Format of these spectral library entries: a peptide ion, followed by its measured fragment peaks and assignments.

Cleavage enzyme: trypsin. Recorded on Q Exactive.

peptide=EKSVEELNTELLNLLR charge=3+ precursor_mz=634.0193
102.055 [0.43] (a1+)
129.102 [0.72]
133.086 [0.70]
147.112 [0.16]
159.112 [0.16]
173.128 [0.16]
175.118 [0.45] (y1+)
177.112 [0.23]
187.107 [0.17]
198.087 [0.12]
199.180 [0.11]
201.123 [0.38]
213.087 [0.12]
216.098 [0.13]
219.079 [0.12]
228.134 [0.16]
230.150 [0.15] (a2+)
231.097 [0.14]
240.134 [0.23] (b2-H2O+)
248.161 [0.61]
270.145 [0.13]
288.155 [0.11]
344.519 [0.16]
347.229 [0.22]
369.214 [0.44]
370.524 [0.11]
387.224 [0.14]
401.286 [0.21] (y3+)
434.260 [0.74]
452.249 [0.19]
470.260 [0.18] (internal-ELLN)
488.271 [0.25]
515.329 [0.91] (y4+)
616.366 [0.34]
628.414 [1.00] (y5+)
741.499 [0.49] (y6+)
838.429 [0.12]
870.540 [0.40] (y7+)
971.586 [0.27] (y8+)
1085.627 [0.12] (y9+)
Conf.: very high, 99%

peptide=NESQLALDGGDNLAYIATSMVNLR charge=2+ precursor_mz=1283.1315
129.102 [0.10]
175.118 [0.24] (y1+)
216.097 [0.26] (a2+)
226.082 [0.09] (b2-H2O+)
244.093 [0.29] (b2+)
344.399 [0.07]
370.397 [0.07]
400.219 [0.10] (internal-SQLA)
402.245 [0.37] (y3+)
441.171 [0.26] (b4-H2O+)
442.166 [0.07]
459.182 [0.25] (b4+)
501.313 [0.17] (y4+)
544.271 [0.07] (a5+)
554.258 [0.08] (b5-H2O+)
555.241 [0.12] (b5-NH3+)
572.267 [0.38] (b5+)
598.282 [0.07]
608.269 [0.09]
609.254 [0.07]
625.292 [0.10] (b6-H2O+)
626.280 [0.17] (b6-NH3+)
632.354 [0.14] (y5+)
643.304 [0.22] (b6+)
719.386 [0.16] (y6+)
820.433 [0.35] (y7+)
891.469 [1.00] (y8+)
988.533 [0.27]
1004.552 [0.51] (y9+)
1167.615 [0.47] (y10+)
1238.650 [0.36] (y11+)
1351.721 [0.07]
1373.723 [0.12]
1465.777 [0.12] (y13+)
1637.827 [0.08] (y15+)
1694.846 [0.33] (y16+)
1809.873 [0.24] (y17+)
1922.962 [0.16] (y18+)
1994.018 [0.10]
1994.991 [0.11]
Conf.: very high, 99%

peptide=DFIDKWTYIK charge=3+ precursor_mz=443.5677
120.081 [0.70] (imm. F)
129.102 [0.70] (y1-H2O+)
130.065 [0.30]
130.086 [0.26] (y1-NH3+)
133.085 [0.07]
136.075 [0.13] (imm. Y)
146.043 [0.04]
147.112 [0.42] (y1+)
159.091 [0.09] (imm. W)
172.075 [0.06]
175.086 [0.31]
190.085 [0.10]
201.123 [0.08] (internal-ID-CO)
209.092 [0.05]
217.097 [0.12]
218.081 [0.04]
226.118 [0.14]
229.118 [0.04] (internal-ID)
233.165 [0.04]
233.597 [0.04]
235.108 [1.00] (a2+)
244.129 [0.07] (internal-DK)
263.103 [0.04] (b2+)
280.998 [0.04]
300.050 [0.05]
344.427 [0.10]
370.423 [0.08]
399.490 [0.04]
419.742 [0.05] (y6++)
423.259 [0.11] (y3+)
432.041 [0.04]
433.186 [0.05]
468.818 [0.04]
477.257 [0.06] (y7++)
524.306 [0.16] (y4+)
533.797 [0.05] (y8++)
543.292 [0.04] (internal-IDKW)
710.387 [0.13] (y5+)
838.480 [0.08] (y6+)
953.505 [0.14] (y7+)
Conf.: very high, 99%

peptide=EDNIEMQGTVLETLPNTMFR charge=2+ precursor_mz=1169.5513
175.118 [0.28] (y1+)
200.139 [0.13] (internal-NI-CO)
228.134 [0.10] (internal-NI)
300.031 [0.11]
321.067 [0.11]
341.109 [0.24] (b3-H2O+)
344.398 [0.10]
344.445 [0.12]
359.119 [0.54] (b3+)
370.422 [0.14]
399.450 [0.15]
409.169 [0.16]
426.196 [0.46]
427.180 [0.16]
444.206 [0.28] (a4+)
453.223 [0.12] (y3+)
454.190 [0.25] (b4-H2O+)
455.184 [0.10]
472.201 [0.33] (b4+)
554.273 [0.11] (y4+)
583.234 [0.35] (b5-H2O+)
584.225 [0.19]
601.245 [0.30] (b5+)
765.369 [1.00] (y6+)
860.338 [0.10] (b7+)
878.452 [0.40] (y7+)
979.498 [0.64] (y8+)
1000.398 [0.12] (b9-H2O+)
1082.447 [0.10]
1099.463 [0.13] (b10-H2O+)
1108.541 [0.68] (y9+)
1221.624 [0.96] (y10+)
1320.693 [0.26] (y11+)
1421.749 [0.15] (y12+)
1478.761 [0.66] (y13+)
1589.796 [0.13] (y14-NH3+)
1606.818 [0.30] (y14+)
1737.866 [0.19] (y15+)
1738.848 [0.17]
1866.910 [0.12] (y16+)
Conf.: very high, 99%

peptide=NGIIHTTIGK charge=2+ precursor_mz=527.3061
103.840 [0.08]
110.071 [0.49] (imm. H)
122.265 [0.09]
127.639 [0.11]
129.102 [0.72] (y1-H2O+)
130.086 [0.26] (y1-NH3+)
136.075 [0.08]
139.506 [0.15]
141.102 [0.11]
144.076 [0.21] (a2+)
146.071 [0.12]
147.112 [0.30] (y1+)
152.056 [0.09]
153.106 [0.09]
160.666 [0.07]
172.071 [1.00] (b2+)
175.118 [0.09]
186.123 [0.18] (y2-H2O+)
204.134 [0.54] (y2+)
208.390 [0.08]
220.467 [0.08]
226.119 [0.08]
233.626 [0.07]
285.157 [0.13] (b3+)
300.109 [0.11]
321.162 [0.15]
344.508 [0.30]
370.497 [0.23]
399.536 [0.21]
418.265 [0.16] (y4+)
432.137 [0.16]
435.233 [0.10]
468.899 [0.11]
510.549 [0.08]
519.312 [0.29] (y5+)
548.317 [0.10]
566.325 [0.08]
612.416 [0.08]
656.372 [0.32] (y6+)
769.454 [0.27] (y7+)
Conf.: very high, 99%